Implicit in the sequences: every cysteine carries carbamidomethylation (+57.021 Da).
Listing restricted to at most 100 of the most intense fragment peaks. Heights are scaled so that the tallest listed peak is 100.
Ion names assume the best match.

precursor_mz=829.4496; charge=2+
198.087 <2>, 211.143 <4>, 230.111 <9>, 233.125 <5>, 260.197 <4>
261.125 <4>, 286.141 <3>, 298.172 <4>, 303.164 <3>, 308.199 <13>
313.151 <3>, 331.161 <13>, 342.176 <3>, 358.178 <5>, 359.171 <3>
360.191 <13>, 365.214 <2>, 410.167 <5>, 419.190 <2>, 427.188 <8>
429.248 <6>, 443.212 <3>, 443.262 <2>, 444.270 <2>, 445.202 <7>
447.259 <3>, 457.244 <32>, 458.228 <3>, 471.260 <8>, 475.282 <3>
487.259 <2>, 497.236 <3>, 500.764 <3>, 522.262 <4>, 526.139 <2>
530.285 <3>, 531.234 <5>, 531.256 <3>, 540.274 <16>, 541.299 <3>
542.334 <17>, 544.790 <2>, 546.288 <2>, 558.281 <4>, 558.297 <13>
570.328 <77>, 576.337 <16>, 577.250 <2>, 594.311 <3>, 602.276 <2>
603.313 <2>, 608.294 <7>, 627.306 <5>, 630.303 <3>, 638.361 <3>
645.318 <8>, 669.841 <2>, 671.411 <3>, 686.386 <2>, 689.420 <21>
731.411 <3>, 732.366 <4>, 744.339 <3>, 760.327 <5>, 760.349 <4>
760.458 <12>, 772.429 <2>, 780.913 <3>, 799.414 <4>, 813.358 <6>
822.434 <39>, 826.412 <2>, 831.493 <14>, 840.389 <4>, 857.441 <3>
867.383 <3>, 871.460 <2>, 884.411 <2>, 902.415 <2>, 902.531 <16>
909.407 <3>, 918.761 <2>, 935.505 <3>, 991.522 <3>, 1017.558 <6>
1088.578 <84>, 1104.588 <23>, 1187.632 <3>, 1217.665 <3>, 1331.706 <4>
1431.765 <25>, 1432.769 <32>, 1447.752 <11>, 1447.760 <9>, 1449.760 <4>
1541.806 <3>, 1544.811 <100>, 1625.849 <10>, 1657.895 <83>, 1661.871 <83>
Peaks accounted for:
419.190 → y(3)
603.313 → y(5)
991.522 → y(9)
1088.578 → y(10)
544.790 → y(10)(2+)
1187.632 → y(11)
1447.760 → y(13)
1544.811 → y(14)
211.143 → b(2)
308.199 → b(3)
471.260 → b(4)
570.328 → b(5)
487.259 → y(9)-H2O(2+)
443.262 → a(4)
542.334 → a(5)
1657.895 → precursor
358.178 → int. PPY
360.191 → int. PYV
457.244 → int. PPYV
Match: LPPYVPGAFIAIEDR
Reliability: 99%
PTMs: none; Calculated mass: 1656.8875 Da; Error: -1.7 ppm; Intensity explained: 44%; Cleavages seen: 8 of 14; Neutral mass: 1656.885 Da

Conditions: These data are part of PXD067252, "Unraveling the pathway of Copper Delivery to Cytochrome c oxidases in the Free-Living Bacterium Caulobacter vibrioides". organism=Caulobacter vibrioides NA1000. The proteins underwent trypsin digestion. The peptides were measured on timsTOF Pro.